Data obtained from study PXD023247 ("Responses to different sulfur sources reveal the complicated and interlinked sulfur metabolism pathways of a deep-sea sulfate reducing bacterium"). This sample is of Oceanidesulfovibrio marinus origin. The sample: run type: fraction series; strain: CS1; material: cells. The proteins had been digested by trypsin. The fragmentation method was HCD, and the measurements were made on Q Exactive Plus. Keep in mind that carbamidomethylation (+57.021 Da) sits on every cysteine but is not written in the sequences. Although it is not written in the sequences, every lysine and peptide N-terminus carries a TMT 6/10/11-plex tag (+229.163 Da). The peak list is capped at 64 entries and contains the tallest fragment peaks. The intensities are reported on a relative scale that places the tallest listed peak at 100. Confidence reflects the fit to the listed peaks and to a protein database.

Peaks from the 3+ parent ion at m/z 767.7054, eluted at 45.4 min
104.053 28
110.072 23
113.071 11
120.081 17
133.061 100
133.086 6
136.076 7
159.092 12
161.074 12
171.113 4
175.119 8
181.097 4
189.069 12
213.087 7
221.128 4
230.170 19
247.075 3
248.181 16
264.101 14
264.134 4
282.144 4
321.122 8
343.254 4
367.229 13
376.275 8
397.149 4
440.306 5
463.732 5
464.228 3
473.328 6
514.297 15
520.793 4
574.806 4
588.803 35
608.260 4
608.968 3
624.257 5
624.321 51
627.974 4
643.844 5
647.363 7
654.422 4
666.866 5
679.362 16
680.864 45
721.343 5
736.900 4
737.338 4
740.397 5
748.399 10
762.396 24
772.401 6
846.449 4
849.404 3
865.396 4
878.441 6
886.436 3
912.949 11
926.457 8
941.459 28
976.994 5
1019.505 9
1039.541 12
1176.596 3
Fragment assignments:
104.05	imm(M)
110.07	imm(H)
120.08	imm(F)
133.06	y1
136.08	imm(Y)
159.09	imm(W)
161.07	internal-GM-28
189.07	internal-GM
230.17	tag ion
247.08	y2-17
264.10	y2
321.12	y3
367.23	b1
463.73	b6^2+
514.30	b2
588.80	b8^2+
624.32	b9^2+
680.86	b10^2+
740.40	b4
762.40	b11^2+
912.95	b13^2+
926.46	b6
941.46	b14^2+
1019.51	b16^2+
1039.54	b7
1176.60	b8
Assignment: HFPEGEIHALYWDGVGMN
Est. probability: 0.99
Elemental formula: C103[13C]4H150N25[15N]O29S | Precursor error: +2.4 ppm | Bonds covered: 14 of 17 | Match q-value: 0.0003 | Precursor neutral mass: 2300.094 Da | Peptide ends: one end was not made by the enzyme | Residues the ladder does not order: P3-E4, G5-E6, W12-D13